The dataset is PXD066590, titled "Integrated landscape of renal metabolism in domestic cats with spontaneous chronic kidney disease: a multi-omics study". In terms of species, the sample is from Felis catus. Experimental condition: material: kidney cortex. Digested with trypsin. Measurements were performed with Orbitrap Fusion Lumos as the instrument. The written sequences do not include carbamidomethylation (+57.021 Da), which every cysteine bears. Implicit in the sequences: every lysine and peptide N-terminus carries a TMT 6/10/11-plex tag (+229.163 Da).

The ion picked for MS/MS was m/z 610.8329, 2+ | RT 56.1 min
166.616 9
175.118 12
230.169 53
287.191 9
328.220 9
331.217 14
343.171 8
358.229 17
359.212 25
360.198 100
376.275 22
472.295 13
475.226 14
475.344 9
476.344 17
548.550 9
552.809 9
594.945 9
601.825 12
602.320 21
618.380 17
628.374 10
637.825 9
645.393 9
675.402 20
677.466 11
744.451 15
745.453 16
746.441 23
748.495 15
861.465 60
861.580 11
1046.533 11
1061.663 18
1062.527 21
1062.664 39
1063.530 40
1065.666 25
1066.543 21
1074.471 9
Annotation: 175.12 [y1 +R], 360.20 [y3 +AN], 475.23 [y4 +N[Deamidated]], 287.19 [b1 +G], 358.23 [b2 +A], 618.38 [b4 +LF], 675.40 [b5 +G], 746.44 [b6 +A], 861.47 [b7 +N[Deamidated]], 1046.53 [b9 +AN], 343.17 [y3-NH3], 601.83 [prec-H2O²⁺], 602.32 [prec-NH3²⁺], 230.17 [cleaved tag]
Match: GALFGAN[Deamidated]ANR
Estimated confidence: high, 99%
Other contenders: none
Modified residues: deamidation on N7 | Calculated mass: 1219.6512 Da | Matched intensity: 48% | Bond coverage: 7 of 9 | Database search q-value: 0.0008 | Order not fixed by the main ion series: L3-F4, A8-N9